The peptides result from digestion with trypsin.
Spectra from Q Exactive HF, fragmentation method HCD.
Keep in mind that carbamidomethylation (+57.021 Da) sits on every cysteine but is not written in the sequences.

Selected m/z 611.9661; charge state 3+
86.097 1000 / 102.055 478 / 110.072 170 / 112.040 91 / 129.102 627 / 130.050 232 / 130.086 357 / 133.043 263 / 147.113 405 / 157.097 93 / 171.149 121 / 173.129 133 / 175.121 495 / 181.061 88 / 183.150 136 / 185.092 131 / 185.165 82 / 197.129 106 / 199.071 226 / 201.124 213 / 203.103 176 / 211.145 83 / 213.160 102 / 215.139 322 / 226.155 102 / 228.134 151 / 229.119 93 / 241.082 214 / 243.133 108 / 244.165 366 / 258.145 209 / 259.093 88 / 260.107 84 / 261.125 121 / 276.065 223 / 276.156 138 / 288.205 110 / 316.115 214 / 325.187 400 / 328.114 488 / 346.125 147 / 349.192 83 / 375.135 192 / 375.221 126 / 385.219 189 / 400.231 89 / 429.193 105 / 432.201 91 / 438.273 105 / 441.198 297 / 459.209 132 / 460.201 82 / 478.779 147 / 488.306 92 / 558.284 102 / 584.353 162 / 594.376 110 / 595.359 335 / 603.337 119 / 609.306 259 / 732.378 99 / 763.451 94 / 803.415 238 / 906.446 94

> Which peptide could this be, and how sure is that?
* [+42.0106]-SESLVVCDVAEDLVEK [99%]

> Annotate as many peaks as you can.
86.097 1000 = immonium L/I / 102.055 478 = a1 / 110.072 170 = unassigned / 112.040 91 = unassigned / 129.102 627 = y1-H2O / 130.050 232 = b1 / 130.086 357 = y1-NH3 / 133.043 263 = immonium C(cam) / 147.113 405 = y1 / 157.097 93 = unassigned / 171.149 121 = unassigned / 173.129 133 = unassigned / 175.121 495 = unassigned / 181.061 88 = unassigned / 183.150 136 = unassigned / 185.092 131 = unassigned / 185.165 82 = unassigned / 197.129 106 = unassigned / 199.071 226 = unassigned / 201.124 213 = unassigned / 203.103 176 = unassigned / 211.145 83 = unassigned / 213.160 102 = unassigned / 215.139 322 = unassigned / 226.155 102 = unassigned / 228.134 151 = unassigned / 229.119 93 = unassigned / 241.082 214 = b2-H2O / 243.133 108 = unassigned / 244.165 366 = unassigned / 258.145 209 = y2-H2O / 259.093 88 = b2 / 260.107 84 = unassigned / 261.125 121 = unassigned / 276.065 223 = unassigned / 276.156 138 = y2 / 288.205 110 = unassigned / 316.115 214 = int. AED / 325.187 400 = unassigned / 328.114 488 = b3-H2O / 346.125 147 = b3 / 349.192 83 = unassigned / 375.135 192 = int. VCD / 375.221 126 = y3 / 385.219 189 = unassigned / 400.231 89 = unassigned / 429.193 105 = unassigned / 432.201 91 = unassigned / 438.273 105 = unassigned / 441.198 297 = b4-H2O / 459.209 132 = b4 / 460.201 82 = unassigned / 478.779 147 = unassigned / 488.306 92 = y4 / 558.284 102 = unassigned / 584.353 162 = unassigned / 594.376 110 = unassigned / 595.359 335 = unassigned / 603.337 119 = y5 / 609.306 259 = unassigned / 732.378 99 = y6 / 763.451 94 = unassigned / 803.415 238 = y7 / 906.446 94 = unassigned

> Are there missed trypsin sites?
No, none.

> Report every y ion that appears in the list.
y1, y2, y3, y4, y5, y6 and y7.

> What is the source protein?
Glia maturation factor (GMFB, A0ABI7WLN9), residues 2 to 17.